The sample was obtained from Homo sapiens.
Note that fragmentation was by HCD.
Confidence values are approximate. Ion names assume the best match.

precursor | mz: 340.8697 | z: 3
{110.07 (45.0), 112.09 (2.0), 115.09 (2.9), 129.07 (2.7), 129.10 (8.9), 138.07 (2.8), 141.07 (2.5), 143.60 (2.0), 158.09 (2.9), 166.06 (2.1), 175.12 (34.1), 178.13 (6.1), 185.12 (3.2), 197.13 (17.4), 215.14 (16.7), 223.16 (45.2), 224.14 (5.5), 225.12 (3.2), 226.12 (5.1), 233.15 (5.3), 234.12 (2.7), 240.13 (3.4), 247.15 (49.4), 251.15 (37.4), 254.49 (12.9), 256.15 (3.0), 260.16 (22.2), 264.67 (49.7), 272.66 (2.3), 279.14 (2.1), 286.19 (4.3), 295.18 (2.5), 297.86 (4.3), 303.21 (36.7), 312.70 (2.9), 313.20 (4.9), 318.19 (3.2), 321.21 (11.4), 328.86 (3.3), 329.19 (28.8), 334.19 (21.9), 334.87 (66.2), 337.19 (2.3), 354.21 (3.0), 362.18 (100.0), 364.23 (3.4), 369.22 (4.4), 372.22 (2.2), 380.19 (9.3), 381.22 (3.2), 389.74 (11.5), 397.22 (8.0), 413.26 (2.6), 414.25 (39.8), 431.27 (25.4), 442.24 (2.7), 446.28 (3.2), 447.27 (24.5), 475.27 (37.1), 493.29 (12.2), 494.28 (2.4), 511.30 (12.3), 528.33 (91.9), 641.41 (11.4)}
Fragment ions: y1 +R 175.12, y2 +K 303.21, y3 +Q 431.27, y4 +P 528.33, y4^2 264.67, y5 +I 641.41, y5^2 321.21, y6^2 +H 389.74, y6^3 260.16, y7^2 +L 446.28, y7^3 297.86, b3 +ELH 380.19, y1-17 158.09, y2-17 286.19, y2-17^2 143.60, y3-18 413.26, y3-17 414.25, y4-17 511.30, y4-17^2 256.15, y5-17^2 312.70, y6-17^2 381.22, b2-18 225.12, b3-18 362.18, b4-18 475.27, a2 215.14, parent-18^3 334.87, int(LH-28) 223.16, int(PQ) 226.12, int(LH) 251.15, int(PQK) 354.21, immonium H 110.07, immonium R-17 112.09
ID: ELHIPQKR
P(correct): 0.99
Mods: none; Chemical formula: C45H77N15O12; Intensity explained: 74%; Bonds covered: 7 of 7; Source protein: Serine/threonine-protein kinase 35 (STK35, Q8TDR2); Protein positions: 487-494; Precursor neutral mass: 1019.587 Da; Stretches of unproven order: none